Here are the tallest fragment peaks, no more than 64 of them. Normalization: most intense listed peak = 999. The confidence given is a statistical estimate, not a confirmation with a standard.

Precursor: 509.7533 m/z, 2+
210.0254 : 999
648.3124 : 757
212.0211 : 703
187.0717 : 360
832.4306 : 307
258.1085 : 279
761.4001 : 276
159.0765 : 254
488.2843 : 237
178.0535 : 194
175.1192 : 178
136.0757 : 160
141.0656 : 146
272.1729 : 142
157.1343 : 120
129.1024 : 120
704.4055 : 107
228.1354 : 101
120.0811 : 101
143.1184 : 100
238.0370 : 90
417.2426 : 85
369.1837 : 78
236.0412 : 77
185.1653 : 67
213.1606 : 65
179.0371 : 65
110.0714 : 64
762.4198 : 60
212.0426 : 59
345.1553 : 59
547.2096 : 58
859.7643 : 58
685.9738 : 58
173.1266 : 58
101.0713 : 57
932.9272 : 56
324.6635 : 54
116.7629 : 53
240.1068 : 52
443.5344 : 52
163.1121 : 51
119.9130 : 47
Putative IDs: {"GEALC[+57.0215]ALER": "confident"}
Mods: carbamidomethylation on C5
Molecular formula: C41H71N13O15S
Precursor mass error: +0.7 ppm
Backbone bonds with an ion: 6 of 8
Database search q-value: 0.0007
Neutral mass: 1017.492 Da
Residues whose order the peaks leave open: G1-E2, L7-E8
What each peak is:
210.0254 : 999 (?)
648.3124 : 757 (y5)
212.0211 : 703 (?)
187.0717 : 360 (b2)
832.4306 : 307 (y7)
258.1085 : 279 (b3)
761.4001 : 276 (y6)
159.0765 : 254 (a2)
488.2843 : 237 (y4)
178.0535 : 194 (?)
175.1192 : 178 (y1)
136.0757 : 160 (?)
141.0656 : 146 (?)
272.1729 : 142 (?)
157.1343 : 120 (?)
129.1024 : 120 (?)
704.4055 : 107 (?)
228.1354 : 101 (?)
120.0811 : 101 (?)
143.1184 : 100 (?)
238.0370 : 90 (?)
417.2426 : 85 (y3)
369.1837 : 78 (?)
236.0412 : 77 (?)
185.1653 : 67 (?)
213.1606 : 65 (?)
179.0371 : 65 (?)
110.0714 : 64 (?)
762.4198 : 60 (?)
212.0426 : 59 (?)
345.1553 : 59 (?)
547.2096 : 58 (?)
859.7643 : 58 (?)
685.9738 : 58 (?)
173.1266 : 58 (?)
101.0713 : 57 (?)
932.9272 : 56 (?)
324.6635 : 54 (y5(2+))
116.7629 : 53 (?)
240.1068 : 52 (?)
443.5344 : 52 (?)
163.1121 : 51 (?)
119.9130 : 47 (?)

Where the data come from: Protein digestion was performed with trypsin. Instrument used: Q Exactive. Fragmentation used: HCD.